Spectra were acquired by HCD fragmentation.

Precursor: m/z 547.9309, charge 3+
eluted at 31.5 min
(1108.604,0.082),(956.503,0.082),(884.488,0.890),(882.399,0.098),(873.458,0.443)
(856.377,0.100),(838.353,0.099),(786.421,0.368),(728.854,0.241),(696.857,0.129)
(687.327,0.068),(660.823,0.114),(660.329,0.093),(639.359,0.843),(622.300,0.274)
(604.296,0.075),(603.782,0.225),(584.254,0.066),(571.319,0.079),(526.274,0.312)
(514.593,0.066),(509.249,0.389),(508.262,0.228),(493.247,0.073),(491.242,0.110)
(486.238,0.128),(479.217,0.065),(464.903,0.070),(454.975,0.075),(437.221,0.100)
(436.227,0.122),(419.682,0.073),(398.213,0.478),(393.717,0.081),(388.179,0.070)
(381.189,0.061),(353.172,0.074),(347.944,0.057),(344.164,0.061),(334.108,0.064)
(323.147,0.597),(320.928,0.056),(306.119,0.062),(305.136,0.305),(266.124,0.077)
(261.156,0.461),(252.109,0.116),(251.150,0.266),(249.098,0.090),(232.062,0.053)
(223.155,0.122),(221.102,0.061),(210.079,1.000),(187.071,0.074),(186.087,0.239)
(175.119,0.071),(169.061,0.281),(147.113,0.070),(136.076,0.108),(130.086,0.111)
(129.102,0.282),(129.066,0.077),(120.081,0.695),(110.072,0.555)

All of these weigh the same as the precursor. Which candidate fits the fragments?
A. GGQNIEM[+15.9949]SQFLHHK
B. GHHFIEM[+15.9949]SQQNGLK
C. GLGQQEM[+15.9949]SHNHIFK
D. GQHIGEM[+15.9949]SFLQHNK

D: GQHIGEM[+15.9949]SFLQHNK. Matching the b and y ions to the spectrum gives 1 for A, 2 for B, 2 for C and 16 for D.

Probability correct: 99%
Peak annotations: 147.113 = y1+, 261.156 = y2+, 398.213 = y3+, 526.274 = y4+, 639.359 = y5+, 786.421 = y6+, 393.717 = y6++, 873.458 = y7+, 603.782 = y10++, 660.329 = y11++, 728.854 = y12++, 486.238 = y12+++, 186.087 = b2+, 323.147 = b3+, 436.227 = b4+, 493.247 = b5+, 622.300 = b6+, 129.102 = y1-H2O+, 130.086 = y1-NH3+, 381.189 = y3-NH3+, 508.262 = y4-H2O+, 509.249 = y4-NH3+, 696.857 = y12-CH4SO++, 169.061 = b2-NH3+, 305.136 = b3-H2O+, 306.119 = b3-NH3+, 838.353 = b8-H2O+, 419.682 = b8-H2O++, 187.071 = internal GE, 223.155 = internal HI-CO, 251.150 = internal HI, 252.109 = internal HN, 266.124 = internal QH, 334.108 = internal GEM[+15.9949], 110.072 = imm(H), 120.081 = imm(F)